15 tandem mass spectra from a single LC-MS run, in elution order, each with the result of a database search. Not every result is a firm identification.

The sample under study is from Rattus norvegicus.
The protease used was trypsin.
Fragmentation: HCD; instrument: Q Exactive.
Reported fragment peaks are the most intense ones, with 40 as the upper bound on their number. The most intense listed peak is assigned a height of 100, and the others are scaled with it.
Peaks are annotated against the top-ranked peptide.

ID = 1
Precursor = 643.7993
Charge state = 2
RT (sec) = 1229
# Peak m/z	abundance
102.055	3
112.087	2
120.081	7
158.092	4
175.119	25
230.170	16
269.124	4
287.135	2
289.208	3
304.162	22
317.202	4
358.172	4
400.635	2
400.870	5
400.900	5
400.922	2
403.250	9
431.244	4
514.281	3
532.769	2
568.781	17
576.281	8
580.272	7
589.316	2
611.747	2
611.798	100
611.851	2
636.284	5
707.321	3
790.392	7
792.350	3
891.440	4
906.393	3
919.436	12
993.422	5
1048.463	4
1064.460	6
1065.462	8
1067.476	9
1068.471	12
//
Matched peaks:
175.119  y1 +R
304.162  y2 +E
580.272  y4 +FE
317.202  b1 +(+229.16)-S
431.244  b2 +N
707.321  b4 +M(+15.99)E
158.092  y1-NH3
287.135  y2-NH3
792.350  y6-CH4SO
906.393  y7-CH4SO
514.281  b3-CH4SO
790.392  b5-CH4SO
919.436  b6-CH4SO
289.208  a1
403.250  a2
611.798  p-CH4SO++
102.055  imm(E)
112.087  imm(R-NH3)
120.081  imm(F)
230.170  intact tag
Plausible peptides:
- (+229.16)-SNM(+15.99)EFEER: firm, 99%
Protein's organism: Rattus norvegicus
Residues the ladder does not order: M3-E4, F5-E6

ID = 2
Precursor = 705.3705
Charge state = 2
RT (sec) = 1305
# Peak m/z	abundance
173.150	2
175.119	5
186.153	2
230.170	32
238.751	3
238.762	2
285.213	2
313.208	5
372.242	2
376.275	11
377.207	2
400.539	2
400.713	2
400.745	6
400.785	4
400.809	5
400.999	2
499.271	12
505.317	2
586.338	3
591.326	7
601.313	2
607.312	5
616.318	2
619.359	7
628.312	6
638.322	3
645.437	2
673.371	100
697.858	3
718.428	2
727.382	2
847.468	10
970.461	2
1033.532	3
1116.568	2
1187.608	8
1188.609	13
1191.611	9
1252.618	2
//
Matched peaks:
376.275  y1 +K(+229.16)
505.317  y2 +E
619.359  y3 +N
718.428  y4 +V
847.468  y5 +E
1033.532  y7 +AD
377.207  b1 +(+229.16)-M(+15.99)
499.271  b3-CH4SO
628.312  b4-CH4SO
727.382  b5-CH4SO
970.461  b7-CH4SO
673.371  p-CH4SO++
230.170  intact tag
Plausible peptides:
- (+229.16)-M(+15.99)ADEVNEK(+229.16): good, 90%
Residues the ladder does not order: A2-D3

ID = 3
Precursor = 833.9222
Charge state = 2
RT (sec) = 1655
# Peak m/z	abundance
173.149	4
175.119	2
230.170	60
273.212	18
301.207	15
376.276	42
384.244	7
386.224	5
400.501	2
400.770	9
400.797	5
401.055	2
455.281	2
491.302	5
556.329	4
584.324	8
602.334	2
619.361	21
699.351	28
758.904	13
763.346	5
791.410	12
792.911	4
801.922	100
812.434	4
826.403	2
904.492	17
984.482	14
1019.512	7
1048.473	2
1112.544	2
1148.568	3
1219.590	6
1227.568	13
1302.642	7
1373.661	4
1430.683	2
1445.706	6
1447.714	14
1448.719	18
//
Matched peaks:
376.276  y1 +K(+229.16)
491.302  y2 +D
619.361  y3 +Q
791.410  y5 +GD
904.492  y6 +L
1019.512  y7 +D
1148.568  y8 +E
1219.590  y9 +A
301.207  b1 +(+229.16)-A
763.346  b5
1048.473  b8 +LGD
602.334  y3-NH3
1302.642  y10-CH4SO
384.244  b2-CH4SO
455.281  b3-CH4SO
584.324  b4-CH4SO
699.351  b5-CH4SO
812.434  b6-CH4SO
984.482  b8-CH4SO
1112.544  b9-CH4SO
1227.568  b10-CH4SO
273.212  a1
801.922  p-CH4SO++
230.170  intact tag
Plausible peptides:
- (+229.16)-AM(+15.99)AEDLGDQDK(+229.16): firm, 99%
Residues the ladder does not order: G7-D8

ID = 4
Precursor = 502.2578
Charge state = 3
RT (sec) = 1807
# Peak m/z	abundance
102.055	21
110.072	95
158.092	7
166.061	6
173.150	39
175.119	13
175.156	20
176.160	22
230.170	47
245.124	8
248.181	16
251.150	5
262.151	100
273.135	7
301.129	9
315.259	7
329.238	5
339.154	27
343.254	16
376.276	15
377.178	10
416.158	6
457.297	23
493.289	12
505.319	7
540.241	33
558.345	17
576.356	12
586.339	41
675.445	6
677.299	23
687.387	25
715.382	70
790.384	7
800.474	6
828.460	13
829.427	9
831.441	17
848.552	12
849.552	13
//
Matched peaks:
175.119  y1 +R
262.151  y2 +S
377.178  y3 +D
540.241  y4 +Y
677.299  y5 +H
339.154  y5++
790.384  y6 +I
343.254  b1 +(+229.16)-I
457.297  b2 +N
586.339  b3 +E
715.382  b4 +E
828.460  b5 +I
158.092  y1-NH3
245.124  y2-NH3
315.259  a1
558.345  a3
687.387  a4
800.474  a5
251.150  int. IH
273.135  int. HY-CO
301.129  int. HY
416.158  int. HYD
102.055  imm(E)
110.072  imm(H)
230.170  intact tag
Plausible peptides:
- (+229.16)-INEEIHYDSR: firm, 99%
Residues the ladder does not order: none

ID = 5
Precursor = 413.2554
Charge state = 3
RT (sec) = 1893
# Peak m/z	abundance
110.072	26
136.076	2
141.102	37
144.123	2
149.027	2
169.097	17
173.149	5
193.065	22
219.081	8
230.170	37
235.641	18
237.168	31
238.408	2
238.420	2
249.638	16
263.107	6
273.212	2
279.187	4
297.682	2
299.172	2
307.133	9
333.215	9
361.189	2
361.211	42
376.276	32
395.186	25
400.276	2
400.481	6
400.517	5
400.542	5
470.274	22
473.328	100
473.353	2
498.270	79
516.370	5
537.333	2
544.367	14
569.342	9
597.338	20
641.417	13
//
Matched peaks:
376.276  y1 +K(+229.16)
473.328  y2 +P
237.168  y2++
544.367  y3 +A
641.417  y4 +P
361.211  b1 +(+229.16)-M
498.270  b2 +H
249.638  b2++
597.338  b3 +V
299.172  b3++
333.215  a1
470.274  a2
569.342  a3
141.102  int. PA-CO
169.097  int. PA
110.072  imm(H)
230.170  intact tag
Plausible peptides:
- (+229.16)-MHVPAPK(+229.16): firm, 99%
Protein's organism: Rattus norvegicus
Residues the ladder does not order: none

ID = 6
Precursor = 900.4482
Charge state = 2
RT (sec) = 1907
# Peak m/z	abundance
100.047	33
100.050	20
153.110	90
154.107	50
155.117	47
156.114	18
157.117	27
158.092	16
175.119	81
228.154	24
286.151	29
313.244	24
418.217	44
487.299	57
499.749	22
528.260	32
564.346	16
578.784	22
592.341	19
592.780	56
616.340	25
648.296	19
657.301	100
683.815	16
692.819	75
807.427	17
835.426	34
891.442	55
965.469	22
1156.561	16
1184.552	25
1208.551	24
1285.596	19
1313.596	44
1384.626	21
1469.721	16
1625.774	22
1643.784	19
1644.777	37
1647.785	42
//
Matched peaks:
175.119  y1 +R
1208.551  y12
592.341  b4
807.427  b7 +GAS
1625.774  b15
158.092  y1-NH3
1384.626  y14-H2O
692.819  y14-H2O++
564.346  a4
891.442  p-H2O++
Plausible peptides:
- (+229.16)-APGHGASVDDSPFGTR: tentative, 60%

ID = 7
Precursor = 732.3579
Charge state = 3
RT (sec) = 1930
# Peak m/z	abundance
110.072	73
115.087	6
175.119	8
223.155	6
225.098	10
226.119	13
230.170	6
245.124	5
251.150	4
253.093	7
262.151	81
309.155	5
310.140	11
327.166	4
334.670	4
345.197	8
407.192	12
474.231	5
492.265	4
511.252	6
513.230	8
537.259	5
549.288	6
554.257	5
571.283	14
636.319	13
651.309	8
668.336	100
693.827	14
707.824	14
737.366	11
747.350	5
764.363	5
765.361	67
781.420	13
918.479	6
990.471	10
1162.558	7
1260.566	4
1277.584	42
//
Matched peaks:
175.119  y1 +R
262.151  y2 +S
474.231  y4 +PD
571.283  y5 +P
668.336  y6 +P
334.670  y6++
781.420  y7 +L
918.479  y8 +H
345.197  b1 +(+229.16)-D
492.265  b2 +F
549.288  b3 +G
636.319  b4 +S
765.361  b5 +E
990.471  b7 +PQ
1162.558  b9 +TA
1277.584  b10 +D
707.824  b11++ +H
764.363  b12++ +L
245.124  y2-NH3
554.257  y5-NH3
651.309  y6-NH3
747.350  b5-H2O
1260.566  b10-NH3
737.366  a5
223.155  int. HL-CO
225.098  int. DH-CO
226.119  int. PQ
251.150  int. HL
253.093  int. DH
309.155  int. PQT-H2O
310.140  int. PPD
327.166  int. PQT
407.192  int. PPPD
513.230  int. PQTAD
110.072  imm(H)
230.170  intact tag
Plausible peptides:
- (+229.16)-DFGSEPQTADHLPPPDSR: firm, 99%
Residues the ladder does not order: P6-Q7, T8-A9, P15-D16

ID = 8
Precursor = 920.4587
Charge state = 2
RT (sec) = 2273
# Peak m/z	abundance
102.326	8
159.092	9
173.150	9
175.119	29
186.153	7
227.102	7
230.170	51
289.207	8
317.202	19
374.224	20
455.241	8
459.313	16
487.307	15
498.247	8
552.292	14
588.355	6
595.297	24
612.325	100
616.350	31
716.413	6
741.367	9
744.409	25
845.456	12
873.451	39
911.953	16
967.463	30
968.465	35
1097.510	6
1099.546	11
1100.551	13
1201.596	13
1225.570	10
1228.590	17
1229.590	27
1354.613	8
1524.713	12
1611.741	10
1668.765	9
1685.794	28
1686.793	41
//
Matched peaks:
175.119  y1 +R
612.325  y5
741.367  y6 +E
967.463  y8 +PE
317.202  b1 +(+229.16)-S
374.224  b2 +G
487.307  b3 +L
616.350  b4 +E
744.409  b5 +Q
873.451  b6 +E
1099.546  b8 +PE
1228.590  b9 +E
498.247  y4-NH3
595.297  y5-NH3
289.207  a1
459.313  a3
588.355  a4
716.413  a5
845.456  a6
227.102  int. EP
159.092  imm(W)
230.170  intact tag
968.465  y8 13C
1100.551  b8 13C
Plausible peptides:
- (+229.16)-SGLEQEPEEPPGWR: firm, 99%
Protein's organism: Rattus norvegicus
Residues the ladder does not order: P7-E8, P10-W13

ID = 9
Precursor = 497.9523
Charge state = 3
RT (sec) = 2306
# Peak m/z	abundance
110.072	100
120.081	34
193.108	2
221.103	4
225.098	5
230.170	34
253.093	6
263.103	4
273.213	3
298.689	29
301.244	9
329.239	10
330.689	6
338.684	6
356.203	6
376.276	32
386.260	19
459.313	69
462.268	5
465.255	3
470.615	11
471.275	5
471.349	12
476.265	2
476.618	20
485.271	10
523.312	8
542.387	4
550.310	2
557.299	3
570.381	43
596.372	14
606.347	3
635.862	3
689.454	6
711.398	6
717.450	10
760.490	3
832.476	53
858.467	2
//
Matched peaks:
376.276  y1 +K(+229.16)
523.312  y2 +M(+15.99)
330.689  y3++ +H
329.239  b1 +(+229.16)-V
386.260  b2 +G
570.381  b4 +IA
717.450  b5 +F
832.476  b6 +D
485.271  b7++ +H
459.313  y2-CH4SO
596.372  y3-CH4SO
298.689  y3-CH4SO++
711.398  y4-CH4SO
858.467  y5-CH4SO
476.265  b7-H2O++
301.244  a1
471.349  a3
542.387  a4
689.454  a5
476.618  p-CH4SO+++
225.098  int. DH-CO
253.093  int. DH
263.103  int. FD
110.072  imm(H)
120.081  imm(F)
230.170  intact tag
Plausible peptides:
- (+229.16)-VGIAFDHM(+15.99)K(+229.16): firm, 99%
Protein's organism: Rattus norvegicus
Residues the ladder does not order: I3-A4

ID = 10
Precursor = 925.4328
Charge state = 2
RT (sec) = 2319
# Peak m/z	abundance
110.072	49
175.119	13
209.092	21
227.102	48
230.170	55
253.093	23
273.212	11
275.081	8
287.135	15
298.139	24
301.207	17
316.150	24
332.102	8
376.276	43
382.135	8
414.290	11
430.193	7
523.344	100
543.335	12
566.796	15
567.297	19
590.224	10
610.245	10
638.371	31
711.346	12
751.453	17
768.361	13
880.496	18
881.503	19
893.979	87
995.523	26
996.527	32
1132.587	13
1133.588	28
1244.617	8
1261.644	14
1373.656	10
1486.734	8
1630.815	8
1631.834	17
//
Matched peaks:
376.276  y1 +K(+229.16)
523.344  y2 +F
638.371  y3 +D
751.453  y4 +L
880.496  y5 +E
995.523  y6 +D
1132.587  y7 +H
566.796  y7++
316.150  b3 +(+42.01)-TTA
430.193  b4 +N
590.224  b5 +C(+57.02)
227.102  b2-H2O
298.139  b3-H2O
253.093  int. HD
275.081  int. NC(+57.02)
287.135  int. TAN
332.102  int. NC(+57.02)G
382.135  int. HDE
110.072  imm(H)
230.170  intact tag
567.297  y7++ 13C
881.503  y5 13C
996.527  y6 13C
Plausible peptides:
- (+42.01)-TTANC(+57.02)GAHDELDFK(+229.16): firm, 99%
Protein's organism: Rattus norvegicus
Residues the ladder does not order: T1-A3, G6-A7

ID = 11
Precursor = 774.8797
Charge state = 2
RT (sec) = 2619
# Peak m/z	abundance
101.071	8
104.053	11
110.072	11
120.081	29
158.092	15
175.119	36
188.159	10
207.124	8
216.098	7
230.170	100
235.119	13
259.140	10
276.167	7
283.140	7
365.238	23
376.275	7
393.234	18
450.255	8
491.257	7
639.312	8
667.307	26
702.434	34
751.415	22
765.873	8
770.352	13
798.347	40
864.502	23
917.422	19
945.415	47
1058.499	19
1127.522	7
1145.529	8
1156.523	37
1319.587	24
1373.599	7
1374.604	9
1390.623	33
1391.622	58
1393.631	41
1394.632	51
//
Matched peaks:
175.119  y1 +R
276.167  y2 +T
491.257  y4 +SQ
751.415  y6 +FL
1156.523  y10
393.234  b1 +(+229.16)-Y
450.255  b2 +G
667.307  b4 +GC(+57.02)
798.347  b5 +M
945.415  b6 +F
1058.499  b7 +L
1145.529  b8 +S
158.092  y1-NH3
259.140  y2-NH3
1127.522  b8-H2O
365.238  a1
639.312  a4
770.352  a5
917.422  a6
765.873  p-H2O++
216.098  int. SQ
101.071  imm(Q)
104.053  imm(M)
120.081  imm(F)
230.170  intact tag
Plausible peptides:
- (+229.16)-YGGC(+57.02)MFLSQTR: firm, 99%
Residues the ladder does not order: G3-C4

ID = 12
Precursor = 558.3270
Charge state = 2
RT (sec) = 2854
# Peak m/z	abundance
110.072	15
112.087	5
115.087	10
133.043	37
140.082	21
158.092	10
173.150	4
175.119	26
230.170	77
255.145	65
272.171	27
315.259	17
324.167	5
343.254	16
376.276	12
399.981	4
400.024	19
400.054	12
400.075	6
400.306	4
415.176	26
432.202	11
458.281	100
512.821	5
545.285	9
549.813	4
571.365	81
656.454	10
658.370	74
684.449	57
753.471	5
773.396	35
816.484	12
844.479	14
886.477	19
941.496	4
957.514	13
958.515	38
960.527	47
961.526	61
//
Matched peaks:
175.119  y1 +R
272.171  y2 +P
432.202  y3 +C(+57.02)
545.285  y4 +I
658.370  y5 +I
773.396  y6 +D
343.254  b1 +(+229.16)-L
458.281  b2 +D
571.365  b3 +I
684.449  b4 +I
844.479  b5 +C(+57.02)
158.092  y1-NH3
255.145  y2-NH3
415.176  y3-NH3
315.259  a1
656.454  a4
816.484  a5
549.813  p-NH3++
112.087  imm(R-NH3)
133.043  imm(C(cam))
230.170  intact tag
Plausible peptides:
- (+229.16)-LDIIC(+57.02)PR: tentative, 50%
- (+229.16)-LDLLC(+57.02)PR: tentative, 50%
Leucine and isoleucine cannot be told apart here.

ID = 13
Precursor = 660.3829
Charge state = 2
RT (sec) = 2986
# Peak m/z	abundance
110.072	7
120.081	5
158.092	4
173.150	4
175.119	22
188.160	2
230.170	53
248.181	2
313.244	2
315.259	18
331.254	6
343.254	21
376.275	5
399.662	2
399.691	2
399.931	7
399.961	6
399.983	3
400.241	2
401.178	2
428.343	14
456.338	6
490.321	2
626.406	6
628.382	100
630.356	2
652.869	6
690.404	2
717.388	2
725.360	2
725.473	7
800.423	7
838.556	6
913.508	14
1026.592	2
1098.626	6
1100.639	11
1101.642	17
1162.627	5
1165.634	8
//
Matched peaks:
175.119  y1 +R
630.356  y5
717.388  y6 +S
343.254  b1 +(+229.16)-I
456.338  b2 +I
690.404  b4 +M(+15.99)S
158.092  y1-NH3
401.178  y3-NH3
800.423  y7-CH4SO
913.508  y8-CH4SO
626.406  b4-CH4SO
725.473  b5-CH4SO
838.556  b6-CH4SO
315.259  a1
428.343  a2
628.382  p-CH4SO++
230.170  intact tag
Plausible peptides:
- (+229.16)-IIM(+15.99)SVLNER: firm, 99%
Residues the ladder does not order: V5-E8

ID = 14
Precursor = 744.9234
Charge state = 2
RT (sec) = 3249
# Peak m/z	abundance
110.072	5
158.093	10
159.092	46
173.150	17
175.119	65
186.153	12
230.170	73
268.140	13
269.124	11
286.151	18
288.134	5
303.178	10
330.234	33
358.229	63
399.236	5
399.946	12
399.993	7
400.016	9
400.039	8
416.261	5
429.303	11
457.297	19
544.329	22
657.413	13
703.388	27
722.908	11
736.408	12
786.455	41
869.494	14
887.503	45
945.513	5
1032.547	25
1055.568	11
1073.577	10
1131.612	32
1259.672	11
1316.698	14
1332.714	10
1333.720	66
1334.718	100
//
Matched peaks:
175.119  y1 +R
303.178  y2 +Q
416.261  y3 +L
703.388  y5 +TW
945.513  y7 +LE
1032.547  y8 +S
1131.612  y9 +V
358.229  b1 +(+229.16)-Q
457.297  b2 +V
544.329  b3 +S
657.413  b4 +L
786.455  b5 +E
887.503  b6 +T
1073.577  b7 +W
158.093  y1-NH3
286.151  y2-NH3
399.236  y3-NH3
869.494  b6-H2O
1055.568  b7-H2O
330.234  a1
429.303  a2
736.408  p-NH3++
288.134  int. TW
159.092  imm(W)
230.170  intact tag
Plausible peptides:
- (+229.16)-QVSLETWLQR: firm, 99%
Residues the ladder does not order: none

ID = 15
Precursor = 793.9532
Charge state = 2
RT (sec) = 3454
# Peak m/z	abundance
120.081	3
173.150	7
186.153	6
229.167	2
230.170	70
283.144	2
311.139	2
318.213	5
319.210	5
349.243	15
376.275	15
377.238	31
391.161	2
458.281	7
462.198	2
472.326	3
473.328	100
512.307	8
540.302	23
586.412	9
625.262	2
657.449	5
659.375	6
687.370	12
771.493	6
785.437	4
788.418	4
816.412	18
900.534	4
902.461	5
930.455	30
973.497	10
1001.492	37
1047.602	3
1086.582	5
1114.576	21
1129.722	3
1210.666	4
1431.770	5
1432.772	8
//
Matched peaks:
376.275  y1 +K(+229.16)
473.328  y2 +P
586.412  y3 +L
657.449  y4 +A
771.493  y5 +N
900.534  y6 +E
1047.602  y7 +F
1210.666  y8 +Y
377.238  b1 +(+229.16)-F
540.302  b2 +Y
687.370  b3 +F
816.412  b4 +E
930.455  b5 +N
1001.492  b6 +A
1114.576  b7 +L
349.243  a1
512.307  a2
659.375  a3
788.418  a4
902.461  a5
973.497  a6
1086.582  a7
785.437  p-NH3++
283.144  int. YF-CO
311.139  int. YF
391.161  int. FEN
462.198  int. FENA
120.081  imm(F)
230.170  intact tag
Plausible peptides:
- (+229.16)-FYFENALPK(+229.16): firm, 99%
Protein's organism: Rattus norvegicus
Residues the ladder does not order: none